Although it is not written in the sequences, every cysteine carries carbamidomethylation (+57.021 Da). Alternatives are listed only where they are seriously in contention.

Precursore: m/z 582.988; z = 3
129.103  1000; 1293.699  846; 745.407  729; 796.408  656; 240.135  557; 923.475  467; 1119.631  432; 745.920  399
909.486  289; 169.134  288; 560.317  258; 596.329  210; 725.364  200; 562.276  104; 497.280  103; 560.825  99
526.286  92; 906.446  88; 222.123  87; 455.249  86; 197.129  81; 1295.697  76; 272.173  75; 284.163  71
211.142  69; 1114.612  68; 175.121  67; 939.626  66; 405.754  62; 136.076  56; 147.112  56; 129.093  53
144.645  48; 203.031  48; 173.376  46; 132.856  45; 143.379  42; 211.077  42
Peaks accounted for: 175.121 -> y1 | 596.329 -> y5 | 725.364 -> y6 | 796.408 -> y7 | 909.486 -> y8 | 455.249 -> y8(2+) | 1119.631 -> y10 | 560.317 -> y10(2+) | 1293.699 -> y12 | 745.407 -> y14(2+) | 240.135 -> b2-18 | 169.134 -> internal PV-28 | 197.129 -> internal PV | 284.163 -> internal PVS
Candidate sequences:
1) EKPVSSPILAEGHQVR [0.99]
Mods: none
Molecular formula: C76H127N23O24
Calculated monoisotopic mass: 1745.9424 Da
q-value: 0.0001
Residues whose order the peaks leave open: E1-K2, P3-V4, P7-I8, G12-V15

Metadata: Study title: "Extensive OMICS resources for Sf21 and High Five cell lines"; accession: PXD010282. Species listed for the study: Spodoptera frugiperda and Trichoplusia ni. Proteins were cut into peptides with trypsin. Fragments with a clear isotope pattern were recalculated as singly charged ions.